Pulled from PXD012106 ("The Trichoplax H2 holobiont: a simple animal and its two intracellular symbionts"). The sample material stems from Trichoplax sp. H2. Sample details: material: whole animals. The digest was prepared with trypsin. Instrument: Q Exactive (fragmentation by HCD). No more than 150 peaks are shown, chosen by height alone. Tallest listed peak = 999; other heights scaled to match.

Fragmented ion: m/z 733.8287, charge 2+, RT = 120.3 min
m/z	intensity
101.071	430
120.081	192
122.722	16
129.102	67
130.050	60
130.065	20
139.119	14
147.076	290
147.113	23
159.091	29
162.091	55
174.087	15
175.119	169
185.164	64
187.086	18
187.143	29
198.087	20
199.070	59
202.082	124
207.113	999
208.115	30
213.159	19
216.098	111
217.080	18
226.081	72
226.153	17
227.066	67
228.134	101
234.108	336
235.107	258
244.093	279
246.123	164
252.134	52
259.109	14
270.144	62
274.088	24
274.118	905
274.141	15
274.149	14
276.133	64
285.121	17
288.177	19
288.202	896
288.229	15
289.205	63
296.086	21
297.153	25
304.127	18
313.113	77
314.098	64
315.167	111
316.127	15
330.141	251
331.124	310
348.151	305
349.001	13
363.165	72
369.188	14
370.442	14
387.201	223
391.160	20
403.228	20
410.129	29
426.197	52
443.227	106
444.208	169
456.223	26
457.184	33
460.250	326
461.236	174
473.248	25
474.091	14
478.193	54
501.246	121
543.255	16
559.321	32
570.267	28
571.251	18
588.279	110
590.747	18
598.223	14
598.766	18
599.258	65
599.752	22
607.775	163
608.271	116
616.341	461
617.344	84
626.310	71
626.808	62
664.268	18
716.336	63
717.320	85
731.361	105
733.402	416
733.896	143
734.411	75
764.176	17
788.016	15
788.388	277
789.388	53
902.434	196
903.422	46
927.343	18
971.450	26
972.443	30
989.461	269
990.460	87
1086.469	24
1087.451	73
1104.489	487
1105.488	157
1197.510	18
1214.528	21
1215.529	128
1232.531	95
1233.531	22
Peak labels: 175.119 y1, 288.202 y2, 403.228 y3, 460.250 y4, 559.321 y5, 616.341 y6, 731.361 y7, 788.388 y8, 902.434 y9, 989.461 y10, 1104.489 y11, 235.107 b2, 363.165 b3, 478.193 b4, 443.227 y4-NH3, 971.450 y10-H2O, 972.443 y10-NH3, 1086.469 y11-H2O, 1214.528 y12-H2O, 1215.529 y12-NH3, 607.775 y12-H2O²⁺, 207.113 a2, 174.087 SN-CO internal, 202.082 SN internal, 216.098 QD-CO internal, 244.093 QD internal, 276.133 FQ internal, 313.113 QDS-H2O internal, 331.124 QDS internal, 391.160 FQD internal, 101.071 Imm-Q, 120.081 Imm-F, 208.115 a2 iso1, 289.205 y2 iso1, 617.344 y6 iso1, 789.388 y8 iso1, 990.460 y10 iso1, 1105.488 y11 iso1
Sequences that fit:
- SFQDSNGDGVGDLR: 99%
Modifications: none
Elemental formula: C59H91N19O25
Error: -0.3 ppm
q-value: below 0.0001
Source protein: Glycosyl hydrolase family 13 catalytic domain-containing protein (TRIADDRAFT_52838, B3RKN9)
Position in protein: 102-115